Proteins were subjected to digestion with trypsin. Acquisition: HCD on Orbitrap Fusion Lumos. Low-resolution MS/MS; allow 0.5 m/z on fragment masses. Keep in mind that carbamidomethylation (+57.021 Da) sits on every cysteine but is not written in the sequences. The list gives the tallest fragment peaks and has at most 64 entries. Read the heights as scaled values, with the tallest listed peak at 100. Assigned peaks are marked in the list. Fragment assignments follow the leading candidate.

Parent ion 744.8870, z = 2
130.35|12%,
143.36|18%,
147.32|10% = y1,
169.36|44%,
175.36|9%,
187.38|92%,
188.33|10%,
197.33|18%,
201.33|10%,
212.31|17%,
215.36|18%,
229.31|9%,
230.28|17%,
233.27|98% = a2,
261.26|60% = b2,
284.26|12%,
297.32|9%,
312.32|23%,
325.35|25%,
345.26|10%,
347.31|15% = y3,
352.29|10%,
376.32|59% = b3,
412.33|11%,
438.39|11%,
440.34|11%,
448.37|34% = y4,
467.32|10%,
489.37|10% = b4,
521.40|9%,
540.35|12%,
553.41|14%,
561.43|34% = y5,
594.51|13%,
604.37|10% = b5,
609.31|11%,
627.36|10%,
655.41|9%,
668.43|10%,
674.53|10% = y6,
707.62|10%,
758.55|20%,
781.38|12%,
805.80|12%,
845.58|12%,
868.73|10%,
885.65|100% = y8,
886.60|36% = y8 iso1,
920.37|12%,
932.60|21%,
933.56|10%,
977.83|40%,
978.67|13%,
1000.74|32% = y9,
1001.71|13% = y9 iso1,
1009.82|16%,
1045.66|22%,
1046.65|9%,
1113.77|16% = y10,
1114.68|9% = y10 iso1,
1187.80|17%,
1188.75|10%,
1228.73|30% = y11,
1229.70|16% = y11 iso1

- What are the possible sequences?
  M[Oxidation]LDLDPNILTAEK
Estimated probability: 99%